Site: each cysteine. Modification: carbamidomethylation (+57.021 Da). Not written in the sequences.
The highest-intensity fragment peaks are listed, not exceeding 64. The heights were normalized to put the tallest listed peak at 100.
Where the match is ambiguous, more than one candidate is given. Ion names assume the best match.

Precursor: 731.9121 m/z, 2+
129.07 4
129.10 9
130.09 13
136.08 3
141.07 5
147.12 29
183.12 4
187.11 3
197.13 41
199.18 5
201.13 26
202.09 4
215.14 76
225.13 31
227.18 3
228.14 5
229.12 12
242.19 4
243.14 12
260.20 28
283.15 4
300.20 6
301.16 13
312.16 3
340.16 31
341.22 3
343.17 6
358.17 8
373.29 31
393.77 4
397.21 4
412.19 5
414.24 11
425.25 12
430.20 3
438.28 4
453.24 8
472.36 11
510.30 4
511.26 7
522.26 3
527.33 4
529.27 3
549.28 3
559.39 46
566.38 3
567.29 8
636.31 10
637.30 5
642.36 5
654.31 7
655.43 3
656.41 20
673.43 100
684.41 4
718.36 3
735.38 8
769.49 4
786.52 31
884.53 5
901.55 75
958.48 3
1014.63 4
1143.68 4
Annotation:
mz,ion
147.12,y1 +K
260.20,y2 +L
373.29,y3 +L
472.36,y4 +V
559.39,y5 +S
673.43,y6 +N
786.52,y7 +L
393.77,y7^2
901.55,y8 +D
1014.63,y9 +L
1143.68,y10 +E
129.10,y1-H2O
130.09,y1-NH3
242.19,y2-H2O
655.43,y6-H2O
656.41,y6-NH3
769.49,y7-NH3
187.11,int. SV
199.18,int. LL-CO
201.13,int. LD-CO
202.09,int. NS
215.14,int. EL-CO
225.13,int. EL-H2O
227.18,int. LL
228.14,int. LN
229.12,int. LD
243.14,int. EL
283.15,int. NSV-H2O
300.20,int. SVL
301.16,int. NSV
340.16,int. ELD-H2O
343.17,int. DLN
358.17,int. ELD
414.24,int. LNSV
430.20,int. DLNS
136.08,imm. Y
Proposed sequence: YRELDLNSVLLK
Confidence in the match: very strong, 99%
Alternatives: none
Calculated monoisotopic mass: 1461.8191 Da; Precursor error: -6.5 ppm; Explained intensity: 79%; Bond coverage: 10 of 11; From protein: Ribonuclease T2 (RNASET2, O00584); Position in protein: 142-153; Protein's organism: Homo sapiens; Precursor neutral mass: 1461.810 Da

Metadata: The sample was sourced from Homo sapiens. MS/MS fragmentation: HCD.